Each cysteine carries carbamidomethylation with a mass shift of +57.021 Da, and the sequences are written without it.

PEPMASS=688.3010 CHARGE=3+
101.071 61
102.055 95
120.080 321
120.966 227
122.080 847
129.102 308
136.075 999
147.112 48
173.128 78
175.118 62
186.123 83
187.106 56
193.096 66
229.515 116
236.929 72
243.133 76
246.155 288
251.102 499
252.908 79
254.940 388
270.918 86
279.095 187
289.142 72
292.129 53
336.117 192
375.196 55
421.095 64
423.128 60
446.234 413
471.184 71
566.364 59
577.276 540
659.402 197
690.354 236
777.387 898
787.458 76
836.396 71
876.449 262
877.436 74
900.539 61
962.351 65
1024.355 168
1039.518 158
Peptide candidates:
- DYGYMSSGYYVSLMAEAR	0.99
Mods: none
Chemical formula: C91H131N21O30S2
Calculated monoisotopic mass: 2061.8812 Da
Error: -0.0 ppm
Cleavages seen: 11 of 17
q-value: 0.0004
Order not fixed by the main ion series: D1-Y2, Y4-Y9
What each peak is:
- 102.055: Imm-E
- 136.075: Imm-Y
- 175.118: y1
- 187.106: VS internal
- 246.155: y2
- 251.102: a2
- 279.095: b2
- 289.142: y5++
- 336.117: b3
- 375.196: y3
- 446.234: y4
- 471.184: SGYY internal
- 577.276: y5
- 690.354: y6
- 777.387: y7
- 876.449: y8
- 1024.355: b9
- 1039.518: y9

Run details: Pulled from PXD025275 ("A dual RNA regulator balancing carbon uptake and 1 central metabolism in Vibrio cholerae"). Species sampled: Vibrio cholerae O1 biovar El Tor str. N16961. Protein digestion was performed with trypsin. Acquired on Q Exactive Plus with HCD.